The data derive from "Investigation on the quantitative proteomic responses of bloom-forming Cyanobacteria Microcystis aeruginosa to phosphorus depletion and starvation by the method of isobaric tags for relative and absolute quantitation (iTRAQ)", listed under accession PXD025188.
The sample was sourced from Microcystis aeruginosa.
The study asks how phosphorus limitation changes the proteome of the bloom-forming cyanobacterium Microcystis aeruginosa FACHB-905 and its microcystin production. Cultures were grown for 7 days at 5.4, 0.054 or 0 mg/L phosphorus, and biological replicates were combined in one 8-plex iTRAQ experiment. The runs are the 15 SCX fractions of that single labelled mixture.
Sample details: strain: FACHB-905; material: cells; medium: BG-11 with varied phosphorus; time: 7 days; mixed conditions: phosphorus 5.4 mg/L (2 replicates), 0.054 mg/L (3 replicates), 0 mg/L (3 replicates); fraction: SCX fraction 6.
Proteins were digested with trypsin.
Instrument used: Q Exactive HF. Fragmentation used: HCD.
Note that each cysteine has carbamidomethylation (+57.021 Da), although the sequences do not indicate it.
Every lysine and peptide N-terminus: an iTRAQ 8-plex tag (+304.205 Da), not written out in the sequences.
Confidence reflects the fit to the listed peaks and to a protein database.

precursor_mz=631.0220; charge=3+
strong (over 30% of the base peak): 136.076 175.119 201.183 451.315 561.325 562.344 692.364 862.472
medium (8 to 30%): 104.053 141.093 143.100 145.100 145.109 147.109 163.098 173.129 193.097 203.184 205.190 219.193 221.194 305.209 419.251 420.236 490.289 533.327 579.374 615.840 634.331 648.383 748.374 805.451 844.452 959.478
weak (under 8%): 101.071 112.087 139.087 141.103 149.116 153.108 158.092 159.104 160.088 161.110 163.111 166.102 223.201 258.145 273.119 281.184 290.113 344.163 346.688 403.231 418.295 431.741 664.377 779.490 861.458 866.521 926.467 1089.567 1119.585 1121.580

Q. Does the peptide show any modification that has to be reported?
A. No modification to report.

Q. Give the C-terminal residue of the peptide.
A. That is lysine (K).

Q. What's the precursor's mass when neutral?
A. In daltons, 1890.044, from (m/z − 1.00728) × 3.

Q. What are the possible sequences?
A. {"GGAAMLGYSSIQK": 0.99}

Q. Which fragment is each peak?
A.
451.315,y_1
579.374,y_2
779.490,y_4
866.521,y_5
419.251,b_2
490.289,b_3
561.325,b_4
692.364,b_5
805.451,b_6
862.472,b_7
562.344,y_2-NH3
101.071,imm Q
104.053,imm M
136.076,imm Y
305.209,cleaved tag

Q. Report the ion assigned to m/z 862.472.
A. Assignment for m/z 862.472: b_7, i.e. the first 7 residues (GGAAMLG), charge 1+.

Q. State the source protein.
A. Two-component sensor histidine kinase (MAE_39190, B0JQ17), residues 60 to 72.

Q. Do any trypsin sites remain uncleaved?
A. No missed cleavages.

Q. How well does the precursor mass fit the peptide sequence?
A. Theory gives m/z 631.0238; the error is then -2.8 ppm.